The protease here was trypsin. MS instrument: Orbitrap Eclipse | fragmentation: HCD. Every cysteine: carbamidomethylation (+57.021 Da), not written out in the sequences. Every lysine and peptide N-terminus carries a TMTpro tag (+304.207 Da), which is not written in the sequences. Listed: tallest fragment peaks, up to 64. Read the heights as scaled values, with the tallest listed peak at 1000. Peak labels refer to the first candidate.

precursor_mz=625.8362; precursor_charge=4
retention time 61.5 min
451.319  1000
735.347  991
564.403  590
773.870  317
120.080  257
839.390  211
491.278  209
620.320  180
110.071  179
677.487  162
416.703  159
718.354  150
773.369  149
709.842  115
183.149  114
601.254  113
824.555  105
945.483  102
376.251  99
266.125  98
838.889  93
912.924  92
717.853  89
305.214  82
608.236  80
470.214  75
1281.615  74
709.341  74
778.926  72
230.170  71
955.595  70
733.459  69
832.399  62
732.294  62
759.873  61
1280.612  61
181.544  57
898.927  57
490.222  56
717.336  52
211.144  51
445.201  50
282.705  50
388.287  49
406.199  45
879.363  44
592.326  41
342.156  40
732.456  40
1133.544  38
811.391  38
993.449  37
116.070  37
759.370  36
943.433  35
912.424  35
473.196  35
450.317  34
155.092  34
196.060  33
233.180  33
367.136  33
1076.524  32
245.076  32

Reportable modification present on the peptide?
Modifications to report: none.

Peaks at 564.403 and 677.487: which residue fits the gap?
Gap 113.084: leucine or isoleucine (L/I), residue mass 113.084.

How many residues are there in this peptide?
16 residues long.

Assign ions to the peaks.
451.32 [y1], 564.40 [y2], 282.71 [y2++], 677.49 [y3], 824.56 [y4], 955.60 [y5], 376.25 [b1], 491.28 [b2], 620.32 [b3], 735.35 [b4], 832.40 [b5], 945.48 [b6], 1076.52 [b7], 1133.54 [b8], 1280.61 [b9], 709.34 [b10++], 773.37 [b11++], 838.89 [b12++], 912.42 [b13++], 717.34 [b4-H2O], 592.33 [a3], 183.15 [internal PI-CO], 211.14 [internal PI], 245.08 [internal DE], 266.13 [internal HQ], 342.16 [internal GFH], 470.21 [internal GFHQ], 473.20 [internal MGFH], 110.07 [imm. H], 120.08 [imm. F], 305.21 [tag ion], 709.84 [b10++ isotope], 1281.62 [b9 isotope]

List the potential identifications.
ADEDPIMGFHQMFLLK
How sure: 0.99
Close rivals: none found

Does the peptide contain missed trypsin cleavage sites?
None.

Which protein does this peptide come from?
Nuclear transport factor 2 (Nutf2, P61971), residues 91 to 106; number of other genes with the same peptide: 1.

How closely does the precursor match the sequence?
Against the calculated m/z of 625.8361, the error is +0.2 ppm.